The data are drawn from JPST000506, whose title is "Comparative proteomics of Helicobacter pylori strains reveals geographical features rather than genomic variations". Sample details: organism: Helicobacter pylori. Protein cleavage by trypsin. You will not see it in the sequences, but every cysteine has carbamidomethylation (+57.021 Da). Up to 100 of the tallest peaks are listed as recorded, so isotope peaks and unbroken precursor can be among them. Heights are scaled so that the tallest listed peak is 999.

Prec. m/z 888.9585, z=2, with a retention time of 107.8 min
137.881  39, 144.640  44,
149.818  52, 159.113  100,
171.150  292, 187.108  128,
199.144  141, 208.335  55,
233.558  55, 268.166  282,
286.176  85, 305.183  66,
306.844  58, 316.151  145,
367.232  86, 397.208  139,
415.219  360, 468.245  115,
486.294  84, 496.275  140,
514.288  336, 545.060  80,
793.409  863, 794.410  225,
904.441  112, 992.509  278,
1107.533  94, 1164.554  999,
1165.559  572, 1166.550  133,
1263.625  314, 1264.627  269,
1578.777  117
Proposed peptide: VVSVEVGDAQPVEYGTK, secure
Mods: none
Mass error: +4.7 ppm
Cleavages seen: 9 of 16
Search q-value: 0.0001
Observed mass: 1775.902 Da
Stretches of unproven order: V4-E5, A9-Q10, P11-E13, G15-K17
Peak annotations: 1164.554 is y11; 793.409 is y7; 1165.559 is y11 M+1; 415.219 is int VSVE; 514.288 is b5; 1263.625 is y12; 171.150 is a2; 268.166 is b3-H2O; 992.509 is y9; 1264.627 is y12 M+1; 794.410 is y7 M+1; 316.151 is int SVE; 199.144 is b2; 496.275 is b5-H2O; 187.108 is int VS; 1578.777 is y15; 468.245 is y4; 904.441 is y8-NH3; 159.113 is int VS-CO; 1107.533 is y10; 367.232 is b4-H2O; 286.176 is b3; 486.294 is a5; 305.183 is y3